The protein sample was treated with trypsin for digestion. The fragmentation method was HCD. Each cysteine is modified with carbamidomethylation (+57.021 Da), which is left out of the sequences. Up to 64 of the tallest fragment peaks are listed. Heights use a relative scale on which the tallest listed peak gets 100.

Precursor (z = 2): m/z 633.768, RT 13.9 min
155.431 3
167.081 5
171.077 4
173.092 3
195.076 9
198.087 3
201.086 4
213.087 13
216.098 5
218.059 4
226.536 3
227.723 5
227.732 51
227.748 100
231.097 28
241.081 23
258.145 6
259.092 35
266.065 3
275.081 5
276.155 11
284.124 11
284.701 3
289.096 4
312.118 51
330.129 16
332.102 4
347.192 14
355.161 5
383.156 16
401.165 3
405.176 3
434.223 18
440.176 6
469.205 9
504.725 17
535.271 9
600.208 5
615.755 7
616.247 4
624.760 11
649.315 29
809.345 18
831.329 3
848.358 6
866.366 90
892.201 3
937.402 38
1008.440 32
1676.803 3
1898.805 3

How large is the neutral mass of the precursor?
The neutral mass is 1265.521 Da, from (m/z − 1.00728) × 2.

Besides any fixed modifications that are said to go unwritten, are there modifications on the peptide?
No, none to report.

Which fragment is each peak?
* 276.155 = y2 +EK
* 347.192 = y3 +A
* 434.223 = y4 +S
* 535.271 = y5 +T
* 649.315 = y6 +N
* 809.345 = y7 +C
* 405.176 = y7++
* 866.366 = y8 +G
* 937.402 = y9 +A
* 469.205 = y9++
* 1008.440 = y10 +A
* 504.725 = y10++
* 259.092 = b2 +EE
* 330.129 = b3 +A
* 401.165 = b4 +A
* 258.145 = y2-H2O
* 848.358 = y8-H2O
* 241.081 = b2-H2O
* 312.118 = b3-H2O
* 383.156 = b4-H2O
* 440.176 = b5-H2O
* 600.208 = b6-H2O
* 231.097 = a2
* 624.760 = parent-H2O++
* 173.092 = internal-EA-CO
* 198.087 = internal-NT-H2O
* 201.086 = internal-EA
* 216.098 = internal-NT
* 218.059 = internal-GC
* 275.081 = internal-CN
* 289.096 = internal-AGC
* 332.102 = internal-GCN

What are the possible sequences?
EEAAGCNTSAEK 99%

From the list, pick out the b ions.
b2, b3 and b4.

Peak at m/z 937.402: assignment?
The annotation at m/z 937.402 is y9, which stands for the last 9 residues (AGCNTSAEK), charge 1+.

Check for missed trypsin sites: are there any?
No missed cleavages.

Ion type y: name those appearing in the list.
y2, y3, y4, y5, y6, y7, y8, y9 and y10.